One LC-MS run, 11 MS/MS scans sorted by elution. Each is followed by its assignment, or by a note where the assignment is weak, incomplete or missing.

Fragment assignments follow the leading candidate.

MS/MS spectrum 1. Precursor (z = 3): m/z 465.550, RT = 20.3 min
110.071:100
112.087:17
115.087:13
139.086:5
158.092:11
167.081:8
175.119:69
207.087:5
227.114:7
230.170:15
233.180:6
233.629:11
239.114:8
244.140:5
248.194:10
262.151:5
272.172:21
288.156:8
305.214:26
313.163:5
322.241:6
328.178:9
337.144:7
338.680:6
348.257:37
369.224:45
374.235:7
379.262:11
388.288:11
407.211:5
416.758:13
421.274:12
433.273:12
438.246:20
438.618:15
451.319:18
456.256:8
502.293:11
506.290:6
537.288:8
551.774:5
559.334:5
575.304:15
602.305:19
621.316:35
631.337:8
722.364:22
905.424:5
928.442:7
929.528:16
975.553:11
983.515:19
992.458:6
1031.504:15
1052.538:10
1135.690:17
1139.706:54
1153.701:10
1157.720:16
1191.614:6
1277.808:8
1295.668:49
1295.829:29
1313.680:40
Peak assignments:
175.119 y1 +R
272.172 y2 +P
369.224 y3 +P
337.144 y5^2 +HS[Phospho]
506.290 b3 +[TMTpro]-SGG
621.316 b4 +D
722.364 b5 +T
158.092 y1-17
438.246 y4-98
575.304 y5-98
288.156 y5-98^2
338.680 y6-98^2
905.424 y9-98
928.442 b7-98
421.274 a2
110.071 imm H
112.087 imm R-17
305.214 cleaved tag
Candidate: [TMTpro]-SGGDTHS[Phospho]PPR - 99%
Chemical formula: C48[13C]7H89N16[15N]2O22P
Protein's organism: Rattus norvegicus

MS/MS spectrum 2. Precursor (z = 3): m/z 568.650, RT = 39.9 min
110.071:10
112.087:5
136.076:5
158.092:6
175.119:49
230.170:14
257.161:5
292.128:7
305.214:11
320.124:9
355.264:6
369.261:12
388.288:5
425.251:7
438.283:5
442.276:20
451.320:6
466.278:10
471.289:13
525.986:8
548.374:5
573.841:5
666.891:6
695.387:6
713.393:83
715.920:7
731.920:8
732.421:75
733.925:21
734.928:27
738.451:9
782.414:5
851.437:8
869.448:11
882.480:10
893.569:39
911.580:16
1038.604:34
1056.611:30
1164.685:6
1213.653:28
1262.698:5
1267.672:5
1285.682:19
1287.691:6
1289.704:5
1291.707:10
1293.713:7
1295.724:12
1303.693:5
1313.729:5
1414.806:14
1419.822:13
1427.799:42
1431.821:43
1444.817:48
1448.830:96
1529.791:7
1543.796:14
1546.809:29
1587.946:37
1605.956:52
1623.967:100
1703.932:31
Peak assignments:
175.119 y1 +R
442.276 y4 +PAV
713.393 y7 +PSS
369.261 b1^2 +[TMTpro]-K[TMTpro]
158.092 y1-17
257.161 y2-17
425.251 y4-17
695.387 y7-18
782.414 y8-98
869.448 y9-98
893.569 b3-98
1164.685 b6-98
666.891 b8-98^2
1431.821 b9-98
1703.932 prec
112.087 imm R-17
305.214 cleaved tag
Candidate: [TMTpro]-K[TMTpro]SS[Phospho]PSSPAVR - 65% / [TMTpro]-K[TMTpro]SSPSS[Phospho]PAVR - 25% / [TMTpro]-K[TMTpro]SSPS[Phospho]SPAVR - 5%

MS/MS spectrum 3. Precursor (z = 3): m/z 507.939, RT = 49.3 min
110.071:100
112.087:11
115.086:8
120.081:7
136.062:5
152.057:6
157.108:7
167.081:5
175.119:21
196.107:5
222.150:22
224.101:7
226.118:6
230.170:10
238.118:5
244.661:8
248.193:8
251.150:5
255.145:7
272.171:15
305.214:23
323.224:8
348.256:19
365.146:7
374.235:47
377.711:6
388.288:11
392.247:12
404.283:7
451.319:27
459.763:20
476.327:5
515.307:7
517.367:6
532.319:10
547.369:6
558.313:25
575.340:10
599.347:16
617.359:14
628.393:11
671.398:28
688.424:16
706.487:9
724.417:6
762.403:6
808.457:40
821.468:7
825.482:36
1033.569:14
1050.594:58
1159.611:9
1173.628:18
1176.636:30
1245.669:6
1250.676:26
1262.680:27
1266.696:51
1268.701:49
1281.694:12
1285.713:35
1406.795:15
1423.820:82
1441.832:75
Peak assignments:
175.119 y1 +R
272.171 y2 +P
575.340 y4 +FR
688.424 y5 +L
825.482 y6 +H
1050.594 y8 +PQ
157.108 y1-18
255.145 y2-17
558.313 y4-17
671.398 y5-17
808.457 y6-17
1033.569 y8-17
599.347 b3-98
110.071 imm H
112.087 imm R-17
120.081 imm F
305.214 cleaved tag
Candidate: [TMTpro]-S[Phospho]PQHLFRPR - 99%
Chemical formula: C59[13C]7H106N19[15N]2O18P
Protein's organism: Rattus norvegicus

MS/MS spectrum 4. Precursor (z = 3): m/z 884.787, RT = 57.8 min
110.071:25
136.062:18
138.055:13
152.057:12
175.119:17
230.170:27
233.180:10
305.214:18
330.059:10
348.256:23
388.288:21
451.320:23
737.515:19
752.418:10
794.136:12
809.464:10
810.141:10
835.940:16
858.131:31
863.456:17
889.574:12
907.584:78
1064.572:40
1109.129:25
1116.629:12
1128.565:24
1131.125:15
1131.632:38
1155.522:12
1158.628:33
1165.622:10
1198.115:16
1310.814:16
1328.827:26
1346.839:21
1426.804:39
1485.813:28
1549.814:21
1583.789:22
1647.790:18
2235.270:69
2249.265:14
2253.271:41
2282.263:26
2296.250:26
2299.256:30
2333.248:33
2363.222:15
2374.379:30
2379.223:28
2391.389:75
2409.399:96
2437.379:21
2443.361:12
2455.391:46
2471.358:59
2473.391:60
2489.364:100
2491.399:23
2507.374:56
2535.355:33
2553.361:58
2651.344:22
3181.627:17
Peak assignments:
451.320 y1 +K[TMTpro]
1128.565 y8
1647.790 y12
737.515 b1 +[TMTpro]-K[TMTpro]
1064.572 y8-64
1549.814 y12-98
1583.789 y12-64
907.584 b3-98
1426.804 b7-98
863.456 prec-64^3
305.214 cleaved tag
Candidate: [TMTpro]-K[TMTpro]ST[Phospho]PVRS[Phospho]PGGSTM[Oxidation]MK[TMTpro] - 70% / [TMTpro]-K[TMTpro]S[Phospho]TPVRS[Phospho]PGGSTMM[Oxidation]K[TMTpro] - 10% / [TMTpro]-K[TMTpro]S[Phospho]TPVRS[Phospho]PGGSTM[Oxidation]MK[TMTpro] - 5% / anything else - 15%
Protein's organism: Rattus norvegicus

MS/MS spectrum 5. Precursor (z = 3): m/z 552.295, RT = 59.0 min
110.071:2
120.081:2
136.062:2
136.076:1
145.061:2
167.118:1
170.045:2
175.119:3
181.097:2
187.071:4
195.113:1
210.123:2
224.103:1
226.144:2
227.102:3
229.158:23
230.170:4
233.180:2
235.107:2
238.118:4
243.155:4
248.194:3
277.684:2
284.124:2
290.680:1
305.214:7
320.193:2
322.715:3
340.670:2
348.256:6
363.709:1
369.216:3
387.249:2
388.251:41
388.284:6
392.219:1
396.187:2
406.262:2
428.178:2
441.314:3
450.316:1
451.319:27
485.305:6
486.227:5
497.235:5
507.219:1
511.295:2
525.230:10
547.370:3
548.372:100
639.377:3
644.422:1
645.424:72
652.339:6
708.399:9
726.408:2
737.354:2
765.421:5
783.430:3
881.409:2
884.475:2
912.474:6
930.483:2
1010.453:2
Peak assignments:
451.319 y1 +K[TMTpro]
548.372 y2 +P
645.424 y3 +P
486.227 b1 +[TMTpro]-T[Phospho]
737.354 b4 +PPG
881.409 b6 +SG
1010.453 b7 +E
485.305 b2-98
639.377 b4-98
726.408 b5-98
783.430 b6-98
912.474 b7-98
652.339 a3
145.061 int GS
167.118 int PP-28
187.071 int GE
195.113 int PP
227.102 int EP
284.124 int GEP
396.187 int PPGSG
428.178 int PGSGE
525.230 int PPGSGE
305.214 cleaved tag
Candidate: [TMTpro]-T[Phospho]PPGSGEPPK[TMTpro] - 99%
Chemical formula: C58[13C]14H118N13[15N]4O24P

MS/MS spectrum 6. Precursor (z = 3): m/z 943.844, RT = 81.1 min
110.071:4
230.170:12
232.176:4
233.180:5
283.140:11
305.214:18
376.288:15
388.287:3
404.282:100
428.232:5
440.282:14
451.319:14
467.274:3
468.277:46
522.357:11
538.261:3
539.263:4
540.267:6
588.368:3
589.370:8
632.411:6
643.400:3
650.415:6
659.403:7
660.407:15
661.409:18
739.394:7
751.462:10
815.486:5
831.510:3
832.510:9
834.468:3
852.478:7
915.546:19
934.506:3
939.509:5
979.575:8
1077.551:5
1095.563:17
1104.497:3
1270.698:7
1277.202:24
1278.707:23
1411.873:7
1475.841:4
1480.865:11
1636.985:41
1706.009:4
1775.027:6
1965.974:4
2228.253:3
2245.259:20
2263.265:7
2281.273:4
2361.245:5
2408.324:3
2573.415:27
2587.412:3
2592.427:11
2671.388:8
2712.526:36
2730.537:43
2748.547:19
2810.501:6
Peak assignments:
451.319 y1 +K[TMTpro]
522.357 y2 +A
650.415 y3 +Q
751.462 y4 +T
979.575 y6 +DL
1411.873 y7 +K[TMTpro]
1636.985 y9 +PQ
468.277 b1 +[TMTpro]-Y
739.394 b4 +PSS
852.478 b5 +I
939.509 b6 +S
1965.974 b12
1706.009 y10-98
834.468 b5-18
1095.563 b8-98
934.506 b12-98^2
440.282 a1
305.214 cleaved tag
Candidate: [TMTpro]-YPSSISSS[Phospho]PQK[TMTpro]DLTQAK[TMTpro] - 85% / [TMTpro]-YPSSISS[Phospho]SPQK[TMTpro]DLTQAK[TMTpro] - 10%
Chemical formula: C103[13C]21H205N24[15N]6O41P

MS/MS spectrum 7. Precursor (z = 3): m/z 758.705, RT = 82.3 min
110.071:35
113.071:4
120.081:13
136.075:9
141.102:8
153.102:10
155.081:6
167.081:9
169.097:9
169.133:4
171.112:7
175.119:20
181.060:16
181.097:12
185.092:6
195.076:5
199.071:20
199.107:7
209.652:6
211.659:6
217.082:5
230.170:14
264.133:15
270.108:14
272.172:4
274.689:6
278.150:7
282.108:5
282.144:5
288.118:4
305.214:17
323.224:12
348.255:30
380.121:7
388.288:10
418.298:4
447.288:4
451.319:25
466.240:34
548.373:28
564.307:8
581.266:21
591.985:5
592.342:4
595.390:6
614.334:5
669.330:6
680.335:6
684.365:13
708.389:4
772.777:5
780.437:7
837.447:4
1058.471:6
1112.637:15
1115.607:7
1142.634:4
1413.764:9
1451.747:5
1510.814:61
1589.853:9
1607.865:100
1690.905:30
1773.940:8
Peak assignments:
175.119 y1 +R
466.240 y4 +GFS
581.266 y5 +D
680.335 y6 +V
1112.637 y7 +K[TMTpro]
614.334 y8^2 +D
1413.764 y10 +SV
1510.814 y11 +P
1607.865 y12 +P
217.082 b2 +[Acetyl]-SS
288.118 b3 +A
1589.853 y12-18
1690.905 y13-98
199.071 b2-18
270.108 b3-18
141.102 int AP-28
167.081 int PS-18
169.097 int AP
171.112 int PT-28
181.097 int PT-18
185.092 int PS
199.107 int PT
264.133 int PPS-18
282.144 int PPS
380.121 int PTT[Phospho]
120.081 imm F
305.214 cleaved tag
Candidate: [Acetyl]-SSAPTT[Phospho]PPSVDK[TMTpro]VDGFSR - 80% / [Acetyl]-SSAPT[Phospho]TPPSVDK[TMTpro]VDGFSR - 15%
Protein's organism: Rattus norvegicus

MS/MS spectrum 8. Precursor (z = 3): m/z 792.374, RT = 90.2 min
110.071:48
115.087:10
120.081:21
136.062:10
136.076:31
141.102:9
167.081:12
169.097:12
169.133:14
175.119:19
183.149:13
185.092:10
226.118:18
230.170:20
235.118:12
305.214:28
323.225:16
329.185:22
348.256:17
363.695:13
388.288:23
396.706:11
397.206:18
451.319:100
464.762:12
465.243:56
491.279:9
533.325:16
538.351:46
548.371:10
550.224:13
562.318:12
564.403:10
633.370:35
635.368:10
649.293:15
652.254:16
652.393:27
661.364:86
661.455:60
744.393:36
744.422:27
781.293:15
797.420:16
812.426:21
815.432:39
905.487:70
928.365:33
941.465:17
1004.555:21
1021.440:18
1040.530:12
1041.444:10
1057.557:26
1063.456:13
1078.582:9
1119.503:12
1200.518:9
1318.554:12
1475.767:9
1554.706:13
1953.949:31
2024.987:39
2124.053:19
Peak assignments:
175.119 y1 +R
652.254 y5
781.293 y6 +E
928.365 y7 +F
1041.444 y8 +I
1318.554 y10 +YN
329.185 b3^2 +[TMTpro]-THN
744.393 b4 +S
815.432 b5 +A
464.762 b6^2 +L
1057.557 b7 +E
363.695 b4-18^2
797.420 b5-18
1040.530 b7-17
110.071 imm H
120.081 imm F
136.076 imm Y
305.214 cleaved tag
Candidate: [TMTpro]-THNSALEYNIFEGMEC[Carbamidomethyl]R - 99%
Chemical formula: C95[13C]7H156N26[15N]2O33S2
Protein's organism: Rattus norvegicus

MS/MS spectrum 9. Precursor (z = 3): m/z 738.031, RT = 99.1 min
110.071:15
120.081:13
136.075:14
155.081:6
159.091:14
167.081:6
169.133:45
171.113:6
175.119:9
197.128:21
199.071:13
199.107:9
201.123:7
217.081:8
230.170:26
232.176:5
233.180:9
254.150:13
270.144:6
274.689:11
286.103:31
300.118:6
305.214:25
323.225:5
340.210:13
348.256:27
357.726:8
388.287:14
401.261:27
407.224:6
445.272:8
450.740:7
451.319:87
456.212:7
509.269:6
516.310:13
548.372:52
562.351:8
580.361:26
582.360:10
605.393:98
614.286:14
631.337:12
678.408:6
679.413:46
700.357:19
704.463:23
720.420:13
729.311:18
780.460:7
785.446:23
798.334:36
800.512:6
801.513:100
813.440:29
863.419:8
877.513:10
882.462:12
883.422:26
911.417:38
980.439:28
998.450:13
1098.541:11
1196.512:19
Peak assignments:
451.319 y1 +K[TMTpro]
548.372 y2 +P
274.689 y2^2
605.393 y3 +G
704.463 y4 +V
801.513 y5 +P
401.261 y5^2
614.286 b3 +[TMTpro]-S[Phospho]AA
729.311 b4 +D
445.272 b2-98
516.310 b3-98
631.337 b4-98
798.334 b5-98
911.417 b6-98
998.450 b7-98
155.081 int GP
169.133 int VP-28
197.128 int VP
199.071 int SE-18
201.123 int IS
217.081 int SE
254.150 int PVG
305.214 cleaved tag
Candidate: [TMTpro]-S[Phospho]AADS[Phospho]ISESVPVGPK[TMTpro] - 99%
Chemical formula: C77[13C]14H154N18[15N]4O36P2
Protein's organism: Rattus norvegicus

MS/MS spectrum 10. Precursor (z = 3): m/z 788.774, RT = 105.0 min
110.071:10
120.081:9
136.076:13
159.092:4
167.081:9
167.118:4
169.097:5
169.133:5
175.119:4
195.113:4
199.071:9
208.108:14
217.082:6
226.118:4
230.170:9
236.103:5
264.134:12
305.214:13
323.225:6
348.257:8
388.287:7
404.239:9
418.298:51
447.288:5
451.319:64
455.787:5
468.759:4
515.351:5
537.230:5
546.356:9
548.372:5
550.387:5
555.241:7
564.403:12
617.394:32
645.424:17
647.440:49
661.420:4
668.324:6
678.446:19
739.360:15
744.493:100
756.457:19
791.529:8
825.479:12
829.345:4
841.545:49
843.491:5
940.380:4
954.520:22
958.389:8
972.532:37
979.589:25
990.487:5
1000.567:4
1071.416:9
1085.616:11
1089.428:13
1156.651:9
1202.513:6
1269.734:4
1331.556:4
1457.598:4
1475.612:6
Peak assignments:
451.319 y1 +K[TMTpro]
550.387 y2 +V
647.440 y3 +P
744.493 y4 +P
841.545 y5 +P
418.298 b1 +[TMTpro]-L
515.351 b2 +P
756.457 b5 +PGS
843.491 b6 +S
972.532 b7 +E
1085.616 b8 +L
1156.651 b9 +A
1269.734 b10 +L
455.787 y6-98^2
825.479 b6-18
954.520 b7-18
167.118 int PP-28
195.113 int PP
199.071 int SE-18
217.082 int SE
555.241 int PPGSSE
305.214 cleaved tag
Candidate: [TMTpro]-LPPGSSELALSS[Phospho]PPPVK[TMTpro] - 90% / [TMTpro]-LPPGSSELALS[Phospho]SPPPVK[TMTpro] - 5%
Chemical formula: C92[13C]14H177N20[15N]4O33P
Protein's organism: Rattus norvegicus

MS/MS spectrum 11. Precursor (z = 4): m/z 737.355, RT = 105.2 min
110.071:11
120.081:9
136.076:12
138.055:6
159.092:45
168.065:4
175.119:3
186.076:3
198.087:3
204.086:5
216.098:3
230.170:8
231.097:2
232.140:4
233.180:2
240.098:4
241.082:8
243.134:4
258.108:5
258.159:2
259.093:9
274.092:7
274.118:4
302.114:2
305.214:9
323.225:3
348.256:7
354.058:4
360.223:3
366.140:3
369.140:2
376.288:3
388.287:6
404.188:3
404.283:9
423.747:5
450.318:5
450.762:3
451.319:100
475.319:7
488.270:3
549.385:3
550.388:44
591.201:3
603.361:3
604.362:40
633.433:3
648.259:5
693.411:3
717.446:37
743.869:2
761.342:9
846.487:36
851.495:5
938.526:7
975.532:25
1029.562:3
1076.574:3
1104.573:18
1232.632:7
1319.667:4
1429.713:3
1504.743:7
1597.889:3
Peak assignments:
451.319 y1 +K[TMTpro]
550.388 y2 +V
851.495 y4 +DW
938.526 y5 +S
404.283 b1 +[TMTpro]-V
475.319 b2 +A
604.362 b3 +E
717.446 b4 +L
846.487 b5 +E
975.532 b6 +E
1104.573 b7 +E
1232.632 b8 +Q
1319.667 b9 +S
1504.743 b11 +QG
360.223 y3-17^2
1429.713 b10-18
376.288 a1
1076.574 a7
198.087 int QS-18
216.098 int QS
231.097 int EE-28
240.098 int EQ-18
241.082 int EE-18
243.134 int EL
258.108 int EQ
259.093 int EE
274.118 int DW-28
302.114 int DW
136.076 imm Y
159.092 imm W
305.214 cleaved tag
Candidate: [TMTpro]-VAELEEEQSQGSS[Phospho]SYSDWVK[TMTpro] - 30% / [TMTpro]-VAELEEEQSQGSSS[Phospho]YSDWVK[TMTpro] - 30% / [TMTpro]-VAELEEEQSQGS[Phospho]SSYSDWVK[TMTpro] - 25% / [TMTpro]-VAELEEEQSQGSSSY[Phospho]SDWVK[TMTpro] - 5%

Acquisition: Source species: Rattus norvegicus. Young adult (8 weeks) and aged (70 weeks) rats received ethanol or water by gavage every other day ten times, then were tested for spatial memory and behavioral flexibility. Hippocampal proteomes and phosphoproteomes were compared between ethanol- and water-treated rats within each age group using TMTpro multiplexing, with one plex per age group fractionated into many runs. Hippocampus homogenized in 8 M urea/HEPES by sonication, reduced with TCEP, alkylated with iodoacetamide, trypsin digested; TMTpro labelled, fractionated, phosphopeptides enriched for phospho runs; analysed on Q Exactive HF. Enzyme: trypsin. These spectra were measured on Q Exactive HF.